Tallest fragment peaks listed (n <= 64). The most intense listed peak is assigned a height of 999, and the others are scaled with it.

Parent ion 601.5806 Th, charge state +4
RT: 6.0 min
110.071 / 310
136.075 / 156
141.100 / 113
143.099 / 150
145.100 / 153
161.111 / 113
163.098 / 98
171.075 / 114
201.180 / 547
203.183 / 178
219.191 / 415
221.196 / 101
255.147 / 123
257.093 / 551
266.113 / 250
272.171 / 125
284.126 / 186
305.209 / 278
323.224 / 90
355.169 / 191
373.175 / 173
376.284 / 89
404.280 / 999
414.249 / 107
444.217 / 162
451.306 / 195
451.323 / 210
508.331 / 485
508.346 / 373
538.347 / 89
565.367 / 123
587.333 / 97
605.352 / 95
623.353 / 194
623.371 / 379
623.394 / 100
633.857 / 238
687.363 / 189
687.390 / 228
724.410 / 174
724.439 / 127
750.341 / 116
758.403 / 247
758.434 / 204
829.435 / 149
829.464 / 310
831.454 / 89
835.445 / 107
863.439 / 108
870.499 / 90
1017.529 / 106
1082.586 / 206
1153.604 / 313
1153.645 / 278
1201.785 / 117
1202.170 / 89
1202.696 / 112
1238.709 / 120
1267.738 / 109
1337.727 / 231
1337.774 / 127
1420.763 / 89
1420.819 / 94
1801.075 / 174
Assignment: (itraq8)-VPANTTHGAIATNQTNGK(itraq8)
Conf.: 90%
Competing matches: -
Modifications: an iTRAQ 8-plex tag on the N-terminus and an iTRAQ 8-plex tag on K18
Share of listed intensity explained: 30%
Bond coverage: 8 of 17
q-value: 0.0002
Observed mass: 2402.293 Da
Residues the ladder does not order: P2-T6, H7-G8, T12-N16
Interpreted peaks: imm. H at 110.071, cleaved tag at 305.209, a1 at 376.284, b1 at 404.280, y1 at 451.323, y2 at 508.346, y3-NH3 at 605.352, b10++ at 633.857, y12++ at 758.403, b6-H2O at 870.499, b8 at 1082.586, b9 at 1153.645, b11 at 1337.727, b12-H2O at 1420.763

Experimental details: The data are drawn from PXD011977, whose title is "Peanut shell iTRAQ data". In terms of species, the sample is from Arachis hypogaea. Conditions of this sample: run type: fraction series; material: shell; extract: high-pH reversed-phase peptide fraction; itraq channels: mixed treatment conditions. Digestion protease: trypsin. MS used: TripleTOF 5600.